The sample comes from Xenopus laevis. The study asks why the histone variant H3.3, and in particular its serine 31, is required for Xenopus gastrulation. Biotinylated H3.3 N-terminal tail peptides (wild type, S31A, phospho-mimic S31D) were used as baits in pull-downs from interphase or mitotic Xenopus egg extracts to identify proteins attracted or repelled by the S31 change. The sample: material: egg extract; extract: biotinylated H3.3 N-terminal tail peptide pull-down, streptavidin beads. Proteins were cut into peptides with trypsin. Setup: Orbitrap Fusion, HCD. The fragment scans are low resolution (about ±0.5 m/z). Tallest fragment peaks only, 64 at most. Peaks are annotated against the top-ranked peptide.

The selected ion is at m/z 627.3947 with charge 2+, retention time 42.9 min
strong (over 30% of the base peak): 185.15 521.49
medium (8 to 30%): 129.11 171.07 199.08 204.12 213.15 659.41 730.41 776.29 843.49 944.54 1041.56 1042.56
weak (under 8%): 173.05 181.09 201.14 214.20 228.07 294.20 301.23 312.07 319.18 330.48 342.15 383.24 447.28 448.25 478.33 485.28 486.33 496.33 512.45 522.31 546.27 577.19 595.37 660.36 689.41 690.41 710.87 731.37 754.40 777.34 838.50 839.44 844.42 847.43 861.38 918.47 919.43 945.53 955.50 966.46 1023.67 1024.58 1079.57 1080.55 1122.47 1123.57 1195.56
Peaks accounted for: y2 +GK 204.12 | y3 +D 319.18 | y4 +K 447.28 | y5 +V 546.27 | y6 +L 659.41 | y7 +A 730.41 | y8 +L 843.49 | y9 +T 944.54 | y10 +P 1041.56 | y10²⁺ 521.49 | b2 +VI 213.15 | b6 595.37 | y1-H2O 129.11 | y10-H2O 1023.67 | b9-NH3 918.47 | a2 185.15 | a4 383.24 | a5 496.33 | y6 M+1 660.36 | y8 M+1 844.42 | b9-NH3 M+1 919.43 | y9 M+1 945.53
Best candidate: VIPTLALVKDGK [secure]
PTMs: none | Calculated mass: 1252.7755 Da | Matched intensity: 60% | Bond coverage: 9 of 11 | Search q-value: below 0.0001